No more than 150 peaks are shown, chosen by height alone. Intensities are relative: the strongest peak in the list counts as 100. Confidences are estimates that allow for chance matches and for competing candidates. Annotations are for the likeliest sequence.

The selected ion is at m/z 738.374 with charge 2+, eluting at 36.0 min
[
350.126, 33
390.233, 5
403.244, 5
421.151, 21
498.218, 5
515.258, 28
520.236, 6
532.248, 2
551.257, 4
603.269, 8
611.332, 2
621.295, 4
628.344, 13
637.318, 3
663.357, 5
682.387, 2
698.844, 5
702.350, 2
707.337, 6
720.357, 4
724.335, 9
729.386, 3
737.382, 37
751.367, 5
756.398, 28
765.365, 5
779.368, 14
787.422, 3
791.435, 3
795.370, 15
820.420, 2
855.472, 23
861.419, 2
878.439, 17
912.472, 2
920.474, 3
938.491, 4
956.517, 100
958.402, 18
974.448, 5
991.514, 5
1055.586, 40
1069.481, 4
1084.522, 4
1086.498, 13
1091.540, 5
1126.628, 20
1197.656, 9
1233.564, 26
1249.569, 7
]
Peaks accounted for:
515.258,y5
520.236,b5
603.269,b6-H2O
621.295,b6
628.344,y6
702.350,b7-H2O
720.357,b7
729.386,prec-H2O^2
756.398,y7
855.472,y8
938.491,y9-H2O
956.517,y9
1055.586,y10
1126.628,y11
1197.656,y12
Proposed peptide: DYAAVTVQLPGGER
ID confidence: fairly confident
Molecular formula: C64H102N18O22
Monoisotopic mass: 1474.7416 Da
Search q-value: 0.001
Cleavage: one end was not made by the enzyme
Order not fixed by the main ion series: D1-Y2, P10-R14

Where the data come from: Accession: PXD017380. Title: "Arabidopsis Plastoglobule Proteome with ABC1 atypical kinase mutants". Species sampled: Arabidopsis thaliana. Sample details: strain: Col-0; time: 2.5 weeks growth; medium: soil, 16 hour photoperiod. The protease used was trypsin. Note that the instrument was Q Exactive.